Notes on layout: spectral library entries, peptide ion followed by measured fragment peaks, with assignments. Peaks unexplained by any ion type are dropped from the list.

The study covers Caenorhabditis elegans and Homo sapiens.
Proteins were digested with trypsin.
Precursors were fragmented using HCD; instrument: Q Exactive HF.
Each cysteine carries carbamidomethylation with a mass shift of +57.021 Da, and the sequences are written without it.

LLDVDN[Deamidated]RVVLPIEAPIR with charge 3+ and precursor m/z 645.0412
175.118  290 y(1)+
183.148  245 LP-CO internal
199.180  1000 a(2)+
201.123  151 LD-CO internal
211.143  149 LP internal
227.175  301 b(2)+
229.118  73 LD internal
342.203  241 b(3)+
368.229  108 y(3)-NH3+
385.255  79 y(3)+
456.291  395 y(4)+
585.334  221 y(5)+
631.895  52 y(11)++
746.924  55 y(13)++
795.472  344 y(7)+
853.974  286 y(15)++
908.556  78 y(8)+
910.525  58 y(16)++
1007.610  65 y(9)+
1025.560  92 b(9)+
Reliability: high, 98%